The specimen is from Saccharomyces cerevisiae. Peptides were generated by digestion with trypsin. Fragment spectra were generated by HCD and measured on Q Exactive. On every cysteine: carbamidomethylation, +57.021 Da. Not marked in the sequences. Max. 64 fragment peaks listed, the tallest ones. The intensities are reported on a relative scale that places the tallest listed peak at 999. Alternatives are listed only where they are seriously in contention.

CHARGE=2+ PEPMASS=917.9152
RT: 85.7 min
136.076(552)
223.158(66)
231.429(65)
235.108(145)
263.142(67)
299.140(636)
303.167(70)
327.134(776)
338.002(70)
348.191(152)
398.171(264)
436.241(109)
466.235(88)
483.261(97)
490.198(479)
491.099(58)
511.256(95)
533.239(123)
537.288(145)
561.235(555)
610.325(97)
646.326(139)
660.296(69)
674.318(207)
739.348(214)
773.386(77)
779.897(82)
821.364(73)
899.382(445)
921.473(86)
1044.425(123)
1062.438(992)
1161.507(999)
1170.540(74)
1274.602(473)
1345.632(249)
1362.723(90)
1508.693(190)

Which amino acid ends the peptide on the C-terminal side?
Lysine (K)

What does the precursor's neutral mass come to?
First m/z − 1.00728, then × 2: 1833.816 Da.

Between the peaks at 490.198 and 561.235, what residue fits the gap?
The spacing comes out at 71.037. That corresponds to alanine (A), residue mass 71.037.

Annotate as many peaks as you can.
136.076  Imm-Y
235.108  internal YA
263.142  internal VY
299.140  a2+
327.134  b2+
348.191  internal YAI
398.171  internal YYA
436.241  y4+
490.198  b3+
511.256  internal YYAI
533.239  a4+
537.288  y5+
561.235  b4+
646.326  a5+
674.318  b5+
739.348  y7+
773.386  b6+
899.382  y8+
1044.425  y9-H2O+
1062.438  y9+
1161.507  y10+
1274.602  y11+
1345.632  y12+
1508.693  y13+

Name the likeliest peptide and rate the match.
YYYAIVYCSDTTTSK
Estimated probability: 99%
Alternative assignments: none in contention